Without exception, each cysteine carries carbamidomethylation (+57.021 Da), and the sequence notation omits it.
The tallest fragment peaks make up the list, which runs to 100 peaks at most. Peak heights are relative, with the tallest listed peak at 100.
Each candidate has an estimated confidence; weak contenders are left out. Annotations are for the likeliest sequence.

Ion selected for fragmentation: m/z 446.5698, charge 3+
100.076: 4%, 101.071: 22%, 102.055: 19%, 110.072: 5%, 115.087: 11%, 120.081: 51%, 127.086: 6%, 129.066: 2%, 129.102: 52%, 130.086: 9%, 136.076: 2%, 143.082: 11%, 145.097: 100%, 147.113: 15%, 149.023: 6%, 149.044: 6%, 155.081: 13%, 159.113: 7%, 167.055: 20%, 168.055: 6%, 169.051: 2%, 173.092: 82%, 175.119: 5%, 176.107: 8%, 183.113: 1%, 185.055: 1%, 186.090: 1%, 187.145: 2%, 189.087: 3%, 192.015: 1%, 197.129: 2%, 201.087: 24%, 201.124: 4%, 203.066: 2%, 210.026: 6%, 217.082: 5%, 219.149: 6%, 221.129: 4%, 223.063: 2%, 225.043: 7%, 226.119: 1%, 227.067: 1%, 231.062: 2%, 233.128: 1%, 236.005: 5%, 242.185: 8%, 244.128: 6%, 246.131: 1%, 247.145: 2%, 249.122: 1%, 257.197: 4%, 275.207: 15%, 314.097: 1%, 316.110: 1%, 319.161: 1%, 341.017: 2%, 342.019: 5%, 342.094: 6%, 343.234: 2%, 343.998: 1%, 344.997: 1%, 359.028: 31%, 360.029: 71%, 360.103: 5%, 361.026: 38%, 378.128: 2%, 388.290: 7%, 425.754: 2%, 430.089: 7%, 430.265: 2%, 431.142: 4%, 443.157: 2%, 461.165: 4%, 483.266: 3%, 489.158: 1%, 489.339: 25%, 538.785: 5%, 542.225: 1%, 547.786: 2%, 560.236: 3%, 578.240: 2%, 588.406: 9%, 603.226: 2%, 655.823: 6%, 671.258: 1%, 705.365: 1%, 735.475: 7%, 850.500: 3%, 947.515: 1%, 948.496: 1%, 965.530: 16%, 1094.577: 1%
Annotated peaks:
mz,ion
145.097,a_2
173.092,b_2
129.102,y_1-H2O
120.081,immonium F
489.339,y_4
201.087,int AE
102.055,immonium E
965.530,y_8
147.113,y_1
275.207,y_2
155.081,b_2-H2O
143.082,int AA
115.087,int AA-CO
130.086,y_1-NH3
588.406,y_5
242.185,int LK
735.475,y_6
388.290,y_3
219.149,int FV-CO
342.094,int EN[Deamidated]D-H2O
244.128,b_3
538.785,y_9-H2O^2
360.103,int EN[Deamidated]D
257.197,y_2-H2O
431.142,int AEN[Deamidated]D
201.124,int VT
850.500,y_7
483.266,y_8^2
247.145,int FV
343.234,int TLK
378.128,int N[Deamidated]DF
425.754,y_7^2
231.062,int N[Deamidated]D
603.226,b_6
547.786,y_9^2
203.066,int N[Deamidated]D-CO
1094.577,y_9
948.496,y_8-NH3
226.119,b_3-H2O
183.113,int VT-H2O
947.515,y_8-H2O
316.110,int AEN[Deamidated]
Candidate: TAAEN[Deamidated]DFVTLKK, probability 0.99
PTMs: deamidation on N5 | Theoretical neutral mass: 1336.6874 Da | Matched intensity: 62% | Measured neutral mass: 1336.688 Da | Order taken from the database: T1-A2

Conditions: organism=Homo sapiens. Conditions of this sample: strain: HEK293T; material: cell lysate; genotype: transient expression of GFP; treatment: GFP bait (control); medium: DMEM with 10% fetal bovine serum; extract: GFP-Trap pulldown. The sample was digested using trypsin. Instrument used: Orbitrap Fusion Lumos. Fragmentation used: HCD.